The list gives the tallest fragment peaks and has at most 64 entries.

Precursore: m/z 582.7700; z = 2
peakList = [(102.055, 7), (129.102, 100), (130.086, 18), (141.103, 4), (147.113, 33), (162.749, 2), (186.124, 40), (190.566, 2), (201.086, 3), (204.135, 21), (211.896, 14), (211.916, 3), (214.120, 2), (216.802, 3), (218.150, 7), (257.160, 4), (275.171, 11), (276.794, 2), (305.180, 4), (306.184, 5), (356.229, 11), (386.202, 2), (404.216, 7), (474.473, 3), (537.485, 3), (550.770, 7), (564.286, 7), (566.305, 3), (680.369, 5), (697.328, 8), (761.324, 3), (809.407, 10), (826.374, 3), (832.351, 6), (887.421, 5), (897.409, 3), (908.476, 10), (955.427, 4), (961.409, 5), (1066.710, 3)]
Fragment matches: y1+ (147.113); y2+ (204.135); y3+ (275.171); y4+ (404.216); b2+ (214.120); b6+ (761.324); b8+ (961.409); y1-H2O+ (129.102); y1-NH3+ (130.086); y3-H2O+ (257.160); y4-H2O+ (386.202); y8-CH4SO+ (887.421); b6-CH4SO+ (697.328); b7-CH4SO+ (826.374); b8-CH4SO+ (897.409); a2+ (186.124); parent-CH4SO++ (550.770); imm(E) (102.055)
Assignment: NVM(ox)REDEAGK [high]
Mods: oxidation on M3; Formula: C45H77N15O19S; Monoisotopic mass: 1163.5241 Da; Protein: Glutamyl-tRNA(Gln) amidotransferase subunit C (gatC, O06492); Location: 61-70; Stretches of unproven order: N1-V2, M3-D6

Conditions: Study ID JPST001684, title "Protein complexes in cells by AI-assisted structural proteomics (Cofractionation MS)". Sample species: Bacillus subtilis subsp. subtilis str. 168. The sample: strain: 168. The peptides result from digestion with trypsin. Data acquired on Q Exactive.